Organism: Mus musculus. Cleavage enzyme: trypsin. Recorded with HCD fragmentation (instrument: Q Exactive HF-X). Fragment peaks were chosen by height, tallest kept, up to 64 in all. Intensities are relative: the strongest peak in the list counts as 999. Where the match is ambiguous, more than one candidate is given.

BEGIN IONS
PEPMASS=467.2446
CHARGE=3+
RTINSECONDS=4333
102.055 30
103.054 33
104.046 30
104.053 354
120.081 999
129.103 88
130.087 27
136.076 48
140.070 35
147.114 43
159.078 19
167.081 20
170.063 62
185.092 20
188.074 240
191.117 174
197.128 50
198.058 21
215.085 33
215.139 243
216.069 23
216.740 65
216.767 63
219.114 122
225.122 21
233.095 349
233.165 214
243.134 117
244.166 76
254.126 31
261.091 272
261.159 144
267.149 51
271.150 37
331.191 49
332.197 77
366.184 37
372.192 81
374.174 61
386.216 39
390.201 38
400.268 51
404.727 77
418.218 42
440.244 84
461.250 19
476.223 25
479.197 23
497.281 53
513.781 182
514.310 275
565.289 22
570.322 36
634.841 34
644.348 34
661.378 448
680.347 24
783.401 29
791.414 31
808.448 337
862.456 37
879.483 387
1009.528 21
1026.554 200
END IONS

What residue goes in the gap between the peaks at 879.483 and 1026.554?
Spacing 147.071 -> phenylalanine (F), residue mass 147.068.

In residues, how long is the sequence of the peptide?
Number of residues: 11.

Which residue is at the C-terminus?
K, that is, lysine.

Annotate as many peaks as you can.
immonium E = 102.055, immonium M = 104.053, immonium F = 120.081, y1-18 = 129.103, y1-17 = 130.087, y1 = 147.114, internal-FA-28 = 191.117, internal-EI-28 = 215.139, internal-FA = 219.114, internal-EI-18 = 225.122, a2 = 233.095, internal-IF-28 = 233.165, internal-EI = 243.134, y2 = 244.166, b2 = 261.091, internal-IF = 261.159, internal-NR = 271.150, y5^2 = 331.191, internal-IFA = 332.197, internal-FAF = 366.184, internal-EIF-18 = 372.192, b3 = 374.174, internal-EIF = 390.201, y3 = 400.268, y6^2 = 404.727, internal-FNR = 418.218, y7^2 = 440.244, y4-17 = 497.281, y8^2 = 513.781, y4 = 514.310, internal-FFNR = 565.289, y9^2 = 570.322, y10^2 = 634.841, y5-17 = 644.348, y5 = 661.378, y6-17 = 791.414, y6 = 808.448, y7-17 = 862.456, y7 = 879.483, y8-17 = 1009.528, y8 = 1026.554

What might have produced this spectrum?
MEIFAFFNRPK
Probability correct: 0.99

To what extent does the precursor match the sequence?
The error is +0.1 ppm, given a calculated m/z of 467.2446.

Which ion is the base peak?
At m/z 120.081: immonium F, corresponding to the immonium ion of phenylalanine.

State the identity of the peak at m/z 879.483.
Ion y7 is the peak at m/z 879.483: the last 7 residues (AFFNRPK), charge 1+.

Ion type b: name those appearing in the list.
b2 and b3.